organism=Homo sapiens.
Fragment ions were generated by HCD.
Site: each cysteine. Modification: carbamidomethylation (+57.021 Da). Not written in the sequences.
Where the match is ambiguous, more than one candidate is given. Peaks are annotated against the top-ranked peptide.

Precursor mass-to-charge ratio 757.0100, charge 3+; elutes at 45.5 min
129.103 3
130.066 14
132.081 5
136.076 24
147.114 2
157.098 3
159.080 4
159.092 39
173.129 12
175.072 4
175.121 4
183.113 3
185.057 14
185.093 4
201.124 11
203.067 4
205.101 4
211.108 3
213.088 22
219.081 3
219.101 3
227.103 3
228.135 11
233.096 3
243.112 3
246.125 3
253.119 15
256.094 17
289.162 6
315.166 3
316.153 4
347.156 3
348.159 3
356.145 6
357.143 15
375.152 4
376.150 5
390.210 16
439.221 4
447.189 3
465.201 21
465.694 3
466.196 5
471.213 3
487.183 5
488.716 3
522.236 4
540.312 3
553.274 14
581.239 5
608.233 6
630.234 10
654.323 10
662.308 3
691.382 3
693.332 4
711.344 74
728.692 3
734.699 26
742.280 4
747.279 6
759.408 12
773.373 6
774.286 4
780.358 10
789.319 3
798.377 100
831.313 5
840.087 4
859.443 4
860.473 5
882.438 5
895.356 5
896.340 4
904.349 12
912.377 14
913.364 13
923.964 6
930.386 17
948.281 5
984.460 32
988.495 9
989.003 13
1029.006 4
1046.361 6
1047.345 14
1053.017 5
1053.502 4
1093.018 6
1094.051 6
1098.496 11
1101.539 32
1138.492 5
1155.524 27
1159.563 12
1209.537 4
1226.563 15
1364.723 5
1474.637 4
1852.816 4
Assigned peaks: 175.121 is y(1)+ +R; 289.162 is y(3)+ +GG; 390.210 is y(4)+ +T; 553.274 is y(5)+ +Y; 654.323 is y(6)+ +T; 711.344 is y(7)+ +G; 798.377 is y(8)+ +S; 984.460 is y(9)+ +W; 1098.496 is y(10)+ +N; 1155.524 is y(11)+ +G; 1226.563 is y(12)+ +A; 228.135 is b(2)+ +IN; 315.166 is b(3)+ +S; 774.286 is b(7)+; 831.313 is b(8)+ +G; 930.386 is b(9)+ +V; 693.332 is y(7)-H2O+; 780.358 is y(8)-H2O+; 1138.492 is y(11)-NH3+; 1209.537 is y(12)-NH3+; 211.108 is b(2)-NH3+; 912.377 is b(9)-H2O+; 913.364 is b(9)-NH3+; 129.103 is internal GV-CO; 157.098 is internal GV; 243.112 is internal AGN; 136.076 is Y immonium; 159.092 is W immonium
Peptide call: INSNDDN(+0.98)GVLAGNWSGTYTGGR
Assignment confidence: 0.85
Not ruled out: INSN(+0.98)DDNGVLAGNWSGTYTGGR [0.10]
The fragments leave the site open.
Modifications: deamidation on N7
Source protein: Protein-glutamine gamma-glutamyltransferase E (TGM3, Q08188)
Measured neutral mass: 2268.008 Da
Residues whose order the peaks leave open: I1-N2, N4-N7